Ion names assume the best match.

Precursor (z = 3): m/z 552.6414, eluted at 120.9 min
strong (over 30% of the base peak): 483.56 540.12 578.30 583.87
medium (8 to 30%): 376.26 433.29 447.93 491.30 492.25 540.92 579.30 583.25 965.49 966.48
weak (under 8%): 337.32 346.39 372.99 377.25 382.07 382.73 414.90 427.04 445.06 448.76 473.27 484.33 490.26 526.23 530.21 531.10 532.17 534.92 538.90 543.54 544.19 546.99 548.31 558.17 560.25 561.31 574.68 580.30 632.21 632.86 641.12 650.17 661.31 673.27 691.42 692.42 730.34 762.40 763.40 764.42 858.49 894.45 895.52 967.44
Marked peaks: 376.26 [y1 +K[+229.1629]], 491.30 [y2 +D], 578.30 [y3 +S], 691.42 [y4 +I], 762.40 [y5 +A], 763.40 [b4], 894.45 [b5 +M], 447.93 [b5++], 965.49 [b6 +A], 483.56 [b6++], 540.12 [b7++ +I], 583.25 [b8++ +S], 473.27 [y2-H2O], 377.25 [y1 isotope], 492.25 [y2 isotope], 579.30 [y3 isotope]
Ranking:
1. [+229.1629]-EQYLMAISDK[+229.1629] (0.99)
Modified residues: a TMT 6/10/11-plex tag on the N-terminus and a TMT 6/10/11-plex tag on K10; Theoretical neutral mass: 1654.9006 Da; Mass error: +1.1 ppm; Matched intensity: 64%; Backbone bonds with an ion: 6 of 9; Protein match: Golgin subfamily B member 1 (GOLGB1, Q14789); Neutral mass: 1654.902 Da; Residues the ladder does not order: E1-L4

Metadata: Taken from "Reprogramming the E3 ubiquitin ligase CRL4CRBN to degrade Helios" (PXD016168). Taxonomy: Homo sapiens. Peptides were generated by digestion with trypsin. Instrument used: Orbitrap Fusion Lumos. Fragmentation used: CID. The fragment scans are low resolution (about ±0.5 m/z).